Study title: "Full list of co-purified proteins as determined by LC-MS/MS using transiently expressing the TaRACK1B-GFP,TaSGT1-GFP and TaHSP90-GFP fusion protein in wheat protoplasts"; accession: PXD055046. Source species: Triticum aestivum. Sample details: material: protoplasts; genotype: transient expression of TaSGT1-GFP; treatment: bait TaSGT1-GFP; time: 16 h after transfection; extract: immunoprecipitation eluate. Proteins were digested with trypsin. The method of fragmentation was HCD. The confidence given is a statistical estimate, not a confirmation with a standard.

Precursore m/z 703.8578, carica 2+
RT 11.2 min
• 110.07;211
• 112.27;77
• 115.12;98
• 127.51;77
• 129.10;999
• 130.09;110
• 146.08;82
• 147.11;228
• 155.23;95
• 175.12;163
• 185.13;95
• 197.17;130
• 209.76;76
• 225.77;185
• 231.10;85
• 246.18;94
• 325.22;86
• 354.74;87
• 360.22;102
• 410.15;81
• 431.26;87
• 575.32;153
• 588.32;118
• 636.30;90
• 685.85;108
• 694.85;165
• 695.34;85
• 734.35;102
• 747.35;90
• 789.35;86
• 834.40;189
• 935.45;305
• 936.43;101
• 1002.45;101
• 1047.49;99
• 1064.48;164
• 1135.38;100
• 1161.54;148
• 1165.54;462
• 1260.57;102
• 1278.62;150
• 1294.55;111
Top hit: KLTETSGDSGANVK
Conf.: near certain
Mods: none | Elemental formula: C57H99N17O24 | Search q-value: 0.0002 | Observed mass: 1405.701 Da
Annotation:
129.10: y1-H2O
130.09: y1-NH3
147.11: y1
231.10: int(TE)
246.18: y2
325.22: b3-H2O
360.22: y3
431.26: y4
575.32: y6
694.85: p-H2O++
695.34: p-NH3++
834.40: y9
935.45: y10
1047.49: b11
1064.48: y11
1161.54: b12
1165.54: y12
1278.62: y13